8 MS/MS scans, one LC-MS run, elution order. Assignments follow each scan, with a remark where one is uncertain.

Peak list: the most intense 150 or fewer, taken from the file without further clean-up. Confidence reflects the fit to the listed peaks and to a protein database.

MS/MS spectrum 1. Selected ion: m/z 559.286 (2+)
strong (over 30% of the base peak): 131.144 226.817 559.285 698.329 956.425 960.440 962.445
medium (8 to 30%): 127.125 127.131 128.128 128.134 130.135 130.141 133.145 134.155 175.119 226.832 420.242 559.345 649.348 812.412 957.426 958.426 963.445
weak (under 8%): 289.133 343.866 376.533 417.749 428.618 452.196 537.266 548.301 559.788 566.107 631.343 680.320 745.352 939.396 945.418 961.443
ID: no confident match

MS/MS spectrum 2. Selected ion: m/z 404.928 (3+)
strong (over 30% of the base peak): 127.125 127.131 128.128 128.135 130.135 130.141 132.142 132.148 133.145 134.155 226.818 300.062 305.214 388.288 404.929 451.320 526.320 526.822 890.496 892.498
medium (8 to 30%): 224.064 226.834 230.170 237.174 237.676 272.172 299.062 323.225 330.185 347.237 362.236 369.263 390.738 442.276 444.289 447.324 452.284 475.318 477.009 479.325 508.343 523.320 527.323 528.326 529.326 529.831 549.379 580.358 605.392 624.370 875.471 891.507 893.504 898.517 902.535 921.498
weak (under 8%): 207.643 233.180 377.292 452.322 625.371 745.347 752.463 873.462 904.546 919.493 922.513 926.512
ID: not identified

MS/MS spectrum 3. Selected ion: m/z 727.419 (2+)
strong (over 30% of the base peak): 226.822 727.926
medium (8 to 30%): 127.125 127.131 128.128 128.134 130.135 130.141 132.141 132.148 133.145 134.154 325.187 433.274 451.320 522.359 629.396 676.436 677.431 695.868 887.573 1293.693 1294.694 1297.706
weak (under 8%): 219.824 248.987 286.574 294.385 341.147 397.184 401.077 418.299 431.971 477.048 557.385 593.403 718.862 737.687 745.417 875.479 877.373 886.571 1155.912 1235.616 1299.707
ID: no peptide assigned

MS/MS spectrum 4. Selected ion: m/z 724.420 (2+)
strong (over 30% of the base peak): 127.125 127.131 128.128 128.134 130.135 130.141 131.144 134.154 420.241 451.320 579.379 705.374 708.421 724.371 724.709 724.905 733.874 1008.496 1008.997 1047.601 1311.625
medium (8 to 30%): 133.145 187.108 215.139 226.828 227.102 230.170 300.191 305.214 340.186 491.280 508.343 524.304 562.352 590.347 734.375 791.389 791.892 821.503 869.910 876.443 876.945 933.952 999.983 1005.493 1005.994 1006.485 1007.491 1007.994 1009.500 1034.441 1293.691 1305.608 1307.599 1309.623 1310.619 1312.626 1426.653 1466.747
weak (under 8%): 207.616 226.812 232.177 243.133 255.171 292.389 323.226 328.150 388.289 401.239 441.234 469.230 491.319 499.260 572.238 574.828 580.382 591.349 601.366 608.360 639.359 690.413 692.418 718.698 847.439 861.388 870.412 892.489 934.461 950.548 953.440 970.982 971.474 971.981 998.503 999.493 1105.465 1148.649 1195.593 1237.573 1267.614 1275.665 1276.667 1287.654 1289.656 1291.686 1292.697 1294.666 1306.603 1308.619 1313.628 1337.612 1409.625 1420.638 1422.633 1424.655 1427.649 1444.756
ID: unassigned

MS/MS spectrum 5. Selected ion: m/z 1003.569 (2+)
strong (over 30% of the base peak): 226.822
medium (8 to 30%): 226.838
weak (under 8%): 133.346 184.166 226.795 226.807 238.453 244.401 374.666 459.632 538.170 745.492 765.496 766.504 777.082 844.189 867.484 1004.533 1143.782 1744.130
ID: no reliable match

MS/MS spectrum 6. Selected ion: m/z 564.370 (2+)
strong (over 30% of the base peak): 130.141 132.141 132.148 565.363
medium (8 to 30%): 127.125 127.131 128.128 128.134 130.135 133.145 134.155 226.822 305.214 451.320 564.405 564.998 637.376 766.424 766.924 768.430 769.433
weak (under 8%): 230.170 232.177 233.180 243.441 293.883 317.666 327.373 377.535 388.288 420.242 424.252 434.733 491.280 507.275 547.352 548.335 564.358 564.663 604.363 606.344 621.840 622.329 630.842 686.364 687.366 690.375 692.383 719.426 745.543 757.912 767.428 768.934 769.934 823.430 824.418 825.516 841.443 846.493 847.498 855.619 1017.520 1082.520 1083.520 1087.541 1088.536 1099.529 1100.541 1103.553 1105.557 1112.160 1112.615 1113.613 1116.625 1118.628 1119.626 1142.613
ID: none found

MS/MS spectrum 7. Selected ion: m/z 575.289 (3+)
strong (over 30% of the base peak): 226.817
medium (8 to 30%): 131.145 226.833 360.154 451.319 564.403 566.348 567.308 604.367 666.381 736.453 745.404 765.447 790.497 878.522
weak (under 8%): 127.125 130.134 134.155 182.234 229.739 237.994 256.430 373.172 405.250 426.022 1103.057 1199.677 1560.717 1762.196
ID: not identified

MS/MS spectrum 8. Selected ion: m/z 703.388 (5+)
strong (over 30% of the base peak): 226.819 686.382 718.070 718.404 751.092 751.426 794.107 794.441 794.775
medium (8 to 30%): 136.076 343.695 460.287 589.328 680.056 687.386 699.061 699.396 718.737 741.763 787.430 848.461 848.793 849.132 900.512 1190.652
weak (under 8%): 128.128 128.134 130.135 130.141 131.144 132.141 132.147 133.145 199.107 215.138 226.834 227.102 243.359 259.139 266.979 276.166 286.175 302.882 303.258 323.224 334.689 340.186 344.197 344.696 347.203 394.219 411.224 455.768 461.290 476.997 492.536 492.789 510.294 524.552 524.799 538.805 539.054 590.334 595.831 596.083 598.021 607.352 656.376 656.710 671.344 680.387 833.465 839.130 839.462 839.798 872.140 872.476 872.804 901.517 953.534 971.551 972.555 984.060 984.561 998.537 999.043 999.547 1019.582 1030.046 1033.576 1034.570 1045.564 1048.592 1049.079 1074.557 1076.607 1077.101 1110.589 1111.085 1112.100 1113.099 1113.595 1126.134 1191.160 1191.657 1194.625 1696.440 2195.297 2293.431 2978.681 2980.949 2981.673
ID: unassigned

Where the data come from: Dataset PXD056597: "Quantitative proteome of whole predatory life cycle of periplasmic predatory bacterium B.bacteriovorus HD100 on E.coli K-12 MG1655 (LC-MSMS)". Sample source (organism): Bdellovibrio bacteriovorus HD100. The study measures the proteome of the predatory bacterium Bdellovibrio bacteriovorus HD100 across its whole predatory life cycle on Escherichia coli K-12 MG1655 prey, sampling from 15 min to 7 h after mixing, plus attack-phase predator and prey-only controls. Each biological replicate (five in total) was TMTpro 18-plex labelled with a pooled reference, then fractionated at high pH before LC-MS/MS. Peptides were produced with trypsin as the protease. Spectra from Orbitrap Fusion Lumos.